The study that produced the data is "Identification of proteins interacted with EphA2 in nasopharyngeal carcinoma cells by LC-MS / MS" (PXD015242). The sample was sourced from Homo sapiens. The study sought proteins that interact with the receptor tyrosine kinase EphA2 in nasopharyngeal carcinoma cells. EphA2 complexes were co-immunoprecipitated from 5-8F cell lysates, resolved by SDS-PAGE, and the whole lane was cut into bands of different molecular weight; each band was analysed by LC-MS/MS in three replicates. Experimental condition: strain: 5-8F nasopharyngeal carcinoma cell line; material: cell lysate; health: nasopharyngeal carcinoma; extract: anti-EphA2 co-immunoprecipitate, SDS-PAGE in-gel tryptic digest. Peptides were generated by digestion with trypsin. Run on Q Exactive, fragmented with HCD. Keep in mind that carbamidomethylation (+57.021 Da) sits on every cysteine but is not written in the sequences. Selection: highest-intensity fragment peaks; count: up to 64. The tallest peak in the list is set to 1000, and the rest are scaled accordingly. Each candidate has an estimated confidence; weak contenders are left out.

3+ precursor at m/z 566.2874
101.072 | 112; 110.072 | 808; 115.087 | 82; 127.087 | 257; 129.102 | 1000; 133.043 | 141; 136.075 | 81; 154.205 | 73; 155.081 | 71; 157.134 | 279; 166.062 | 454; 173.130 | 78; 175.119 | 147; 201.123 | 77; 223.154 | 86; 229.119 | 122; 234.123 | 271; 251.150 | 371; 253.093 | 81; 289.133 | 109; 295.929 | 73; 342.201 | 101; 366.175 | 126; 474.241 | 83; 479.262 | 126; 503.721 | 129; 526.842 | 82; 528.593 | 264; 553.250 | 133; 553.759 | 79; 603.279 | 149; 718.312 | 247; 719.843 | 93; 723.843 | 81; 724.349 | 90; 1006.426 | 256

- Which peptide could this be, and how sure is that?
  IHDLLVCKDENGQR (99%)

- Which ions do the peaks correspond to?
  110.072	imm(H)
251.150	b2
528.593	y13^3
1006.426	y8
718.312	y6
603.279	y5
175.119	y1
133.043	imm(C(cam))
553.250	y9^2
503.721	y8^2
366.175	b3
479.262	b4
229.119	internal DL
101.072	imm(Q)
289.133	internal CK
342.201	internal DLL
724.349	y12^2 iso1
223.154	a2
474.241	y4
253.093	internal HD
723.843	y12^2
201.123	internal DL-28